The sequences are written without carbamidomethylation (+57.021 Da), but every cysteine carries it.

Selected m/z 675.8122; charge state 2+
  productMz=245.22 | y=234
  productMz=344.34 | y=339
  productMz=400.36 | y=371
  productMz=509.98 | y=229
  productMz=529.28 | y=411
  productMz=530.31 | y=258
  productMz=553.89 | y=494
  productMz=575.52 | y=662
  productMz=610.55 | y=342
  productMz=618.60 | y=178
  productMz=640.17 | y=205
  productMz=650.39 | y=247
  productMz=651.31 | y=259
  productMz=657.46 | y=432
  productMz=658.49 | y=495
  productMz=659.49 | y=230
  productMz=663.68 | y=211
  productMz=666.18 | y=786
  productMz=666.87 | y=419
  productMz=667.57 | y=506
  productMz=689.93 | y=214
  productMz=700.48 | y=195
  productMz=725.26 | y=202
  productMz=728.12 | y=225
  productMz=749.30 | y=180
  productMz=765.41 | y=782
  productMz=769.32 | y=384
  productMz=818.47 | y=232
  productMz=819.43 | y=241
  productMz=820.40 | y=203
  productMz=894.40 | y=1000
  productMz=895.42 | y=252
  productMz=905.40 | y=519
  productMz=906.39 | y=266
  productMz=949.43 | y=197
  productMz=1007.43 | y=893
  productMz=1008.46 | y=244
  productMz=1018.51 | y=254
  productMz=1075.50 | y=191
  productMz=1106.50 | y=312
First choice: MLVIEDCNNSR
P(correct): 0.99
Also possible: none
PTMs: only the fixed ones
Monoisotopic mass: 1349.6068 Da
Precursor error: +2.3 ppm
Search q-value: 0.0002
Order taken from the database: C7-R11
Annotation: 245.22 = b2 | 344.34 = b3 | 553.89 = y9(2+) | 610.55 = y10(2+) | 650.39 = y5 | 666.87 = prec-H2O(2+) | 765.41 = y6 | 894.40 = y7 | 895.42 = y7 iso1 | 1007.43 = y8 | 1008.46 = y8 iso1 | 1106.50 = y9

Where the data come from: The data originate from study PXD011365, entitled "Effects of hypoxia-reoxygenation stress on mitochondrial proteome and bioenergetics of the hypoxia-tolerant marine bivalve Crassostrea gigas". The material is from Magallana gigas. Conditions of this sample: material: gill mitochondria; extract: phosphoprotein-enriched mitochondrial proteins. The enzyme used for digestion was trypsin. Fragment tolerance: 0.5 m/z.